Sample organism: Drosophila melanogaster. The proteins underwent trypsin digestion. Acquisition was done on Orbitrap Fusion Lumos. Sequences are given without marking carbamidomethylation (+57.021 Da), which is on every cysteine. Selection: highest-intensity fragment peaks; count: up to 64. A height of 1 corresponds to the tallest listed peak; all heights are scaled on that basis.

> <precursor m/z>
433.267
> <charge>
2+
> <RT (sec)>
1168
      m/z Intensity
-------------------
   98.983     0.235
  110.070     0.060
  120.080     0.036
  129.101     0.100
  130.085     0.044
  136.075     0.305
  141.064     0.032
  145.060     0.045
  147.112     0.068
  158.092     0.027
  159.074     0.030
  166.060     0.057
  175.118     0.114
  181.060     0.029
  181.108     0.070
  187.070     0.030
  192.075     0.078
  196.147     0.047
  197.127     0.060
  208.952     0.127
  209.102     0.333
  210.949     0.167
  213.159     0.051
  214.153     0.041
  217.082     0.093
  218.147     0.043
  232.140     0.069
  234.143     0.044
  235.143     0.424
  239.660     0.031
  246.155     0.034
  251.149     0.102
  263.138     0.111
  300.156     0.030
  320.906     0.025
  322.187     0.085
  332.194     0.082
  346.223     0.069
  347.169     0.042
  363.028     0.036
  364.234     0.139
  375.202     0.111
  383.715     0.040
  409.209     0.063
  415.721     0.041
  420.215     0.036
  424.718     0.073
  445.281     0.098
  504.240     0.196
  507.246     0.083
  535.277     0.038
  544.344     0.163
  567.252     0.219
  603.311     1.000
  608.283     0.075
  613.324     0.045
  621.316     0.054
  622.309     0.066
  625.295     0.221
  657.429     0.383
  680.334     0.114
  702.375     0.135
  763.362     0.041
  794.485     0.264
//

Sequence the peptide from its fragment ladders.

The precursor sits at m/z 433.267 with charge 2+, so the neutral mass is 864.519 Da.

y series, C-terminal residue first, counted from water plus a proton (19.018):
y1 147.112: +128.094 = K
y2 218.147: +71.035 = A
y3 332.194: +114.047 = N
y4 445.281: +113.087 = L/I
y5 544.344: +99.063 = V
y6 657.429: +113.085 = L/I
y7 794.485: +137.056 = H
How far from the last y ion to MH+? 71.04 = A

The b-ion series, read from the N-terminus, with a start of 1.007 (one proton):
b2 209.102: +208.095 = possibly A + H
b3 322.187: +113.085 = L/I

AHLVLNAK matches; calculated mass 864.518 Da. Telling L from I takes more than these masses.

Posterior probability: 99%
Fragment annotation: 110.070 imm(H), 129.101 y1-18, 130.085 y1-17, 147.112 y1, 181.108 a2, 209.102 b2, 218.147 y2, 322.187 b3, 332.194 y3, 445.281 y4, 544.344 y5, 657.429 y6, 794.485 y7